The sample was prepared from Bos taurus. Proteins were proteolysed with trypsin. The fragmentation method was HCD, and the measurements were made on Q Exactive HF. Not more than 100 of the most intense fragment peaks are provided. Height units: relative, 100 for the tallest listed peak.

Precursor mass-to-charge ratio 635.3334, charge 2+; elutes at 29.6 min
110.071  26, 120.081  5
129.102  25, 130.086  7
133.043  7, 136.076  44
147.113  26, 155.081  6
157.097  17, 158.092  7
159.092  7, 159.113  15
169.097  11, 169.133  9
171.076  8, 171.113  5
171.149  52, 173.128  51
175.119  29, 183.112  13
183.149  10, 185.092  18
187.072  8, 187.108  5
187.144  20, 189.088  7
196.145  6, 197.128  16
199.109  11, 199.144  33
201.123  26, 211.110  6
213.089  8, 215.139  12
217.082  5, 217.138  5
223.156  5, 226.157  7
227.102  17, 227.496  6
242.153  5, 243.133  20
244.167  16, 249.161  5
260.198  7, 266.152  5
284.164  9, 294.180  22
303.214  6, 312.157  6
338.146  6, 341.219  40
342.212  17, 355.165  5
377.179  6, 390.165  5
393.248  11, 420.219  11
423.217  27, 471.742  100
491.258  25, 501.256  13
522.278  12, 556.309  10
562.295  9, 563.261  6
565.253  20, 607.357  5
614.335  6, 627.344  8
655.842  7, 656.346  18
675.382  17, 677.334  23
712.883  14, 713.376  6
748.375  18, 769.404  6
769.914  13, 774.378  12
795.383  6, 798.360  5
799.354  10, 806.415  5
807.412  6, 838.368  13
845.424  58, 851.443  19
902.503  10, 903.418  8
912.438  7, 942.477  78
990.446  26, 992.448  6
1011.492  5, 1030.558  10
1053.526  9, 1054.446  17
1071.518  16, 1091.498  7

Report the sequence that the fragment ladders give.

The precursor at m/z 635.3334 with charge 2+ has a neutral mass of 1268.652 Da.

y series, C-terminal end first, starting from the mass of water plus a proton (19.018):
y1 175.119: +156.101 = R
y ion 420.219: +245.100 = a mass that would fit M + N
y ion 491.258: +71.039 = A
y ion 677.334: +186.076 = W
y ion 748.375: +71.041 = A
y ion 845.424: +97.049 = P
y ion 942.477: +97.053 = P
y ion 1071.518: +129.041 = E
End of the y ladder to MH+: 198.14 = maybe V + V

From these steps alone: (198.14 Da)EPPAWA(245.100 Da)R.

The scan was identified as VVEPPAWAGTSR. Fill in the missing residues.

VV weighs 198.137, for the gap of 198.14.
GTS weighs 245.101, for the gap of 245.100.
The peptide's calculated mass is 1268.651 Da.

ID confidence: 99%
Interpreted peaks: y1-NH3 (158.09), immonium W (159.09), a2 (171.15), y1 (175.12), b2 (199.14), internal PPA (266.15), y4 (420.22), y8^2+ (423.22), y9^2+ (471.74), y5 (491.26), y6 (677.33), y7 (748.38), y8 (845.42), y9 (942.48), y10 (1071.52)